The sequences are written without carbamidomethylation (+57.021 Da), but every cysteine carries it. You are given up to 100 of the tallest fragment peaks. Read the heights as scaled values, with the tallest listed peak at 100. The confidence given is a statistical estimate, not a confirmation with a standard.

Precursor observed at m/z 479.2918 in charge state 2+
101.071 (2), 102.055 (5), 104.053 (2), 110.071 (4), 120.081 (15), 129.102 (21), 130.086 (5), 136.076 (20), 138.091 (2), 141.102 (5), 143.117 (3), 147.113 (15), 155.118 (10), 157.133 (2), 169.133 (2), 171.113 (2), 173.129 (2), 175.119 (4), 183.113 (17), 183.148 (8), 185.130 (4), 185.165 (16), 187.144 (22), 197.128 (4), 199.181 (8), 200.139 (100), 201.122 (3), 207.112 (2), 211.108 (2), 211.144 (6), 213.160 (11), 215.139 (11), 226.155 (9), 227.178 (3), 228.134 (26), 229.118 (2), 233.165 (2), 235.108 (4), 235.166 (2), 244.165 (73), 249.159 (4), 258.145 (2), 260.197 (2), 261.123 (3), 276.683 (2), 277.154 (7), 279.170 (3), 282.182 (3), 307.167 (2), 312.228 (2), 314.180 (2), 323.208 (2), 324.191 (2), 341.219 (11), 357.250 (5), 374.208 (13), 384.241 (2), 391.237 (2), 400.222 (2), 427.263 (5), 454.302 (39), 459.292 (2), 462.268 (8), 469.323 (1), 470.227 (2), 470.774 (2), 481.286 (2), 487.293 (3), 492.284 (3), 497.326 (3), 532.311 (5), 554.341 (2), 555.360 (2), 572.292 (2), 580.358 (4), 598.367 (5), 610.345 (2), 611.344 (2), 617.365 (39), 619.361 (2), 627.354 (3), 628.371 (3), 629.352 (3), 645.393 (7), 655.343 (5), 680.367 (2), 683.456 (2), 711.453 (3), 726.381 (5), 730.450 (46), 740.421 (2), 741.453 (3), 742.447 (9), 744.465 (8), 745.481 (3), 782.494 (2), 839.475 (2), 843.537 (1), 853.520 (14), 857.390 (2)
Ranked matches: {"NLLYPLPK": 0.99}
Mods: none; Elemental formula: C47H76N10O11; Mass error: -0.5 ppm; Intensity explained: 59%; Bond coverage: 7 of 7; Measured neutral mass: 956.569 Da
Interpreted peaks: y1-18 129.102 | y1-17 130.086 | imm. Y 136.076 | y1 147.113 | internal-PL-28 183.148 | a2 200.139 | b2-17 211.108 | internal-PL 211.144 | y2-18 226.155 | b2 228.134 | y2 244.165 | internal-LY-28 249.159 | internal-YP 261.123 | internal-LY 277.154 | b3-18 323.208 | b3-17 324.191 | b3 341.219 | y3 357.250 | internal-LYP 374.208 | y4 454.302 | parent-17(2+) 470.774 | internal-LLYP 487.293 | y5 617.365 | y6 730.450 | y7 843.537

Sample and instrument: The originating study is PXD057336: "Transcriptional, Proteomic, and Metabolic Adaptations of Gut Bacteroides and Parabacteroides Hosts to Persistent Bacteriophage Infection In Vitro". Enzyme: trypsin. The instrument was Orbitrap Exploris 480, and the fragmentation method was HCD.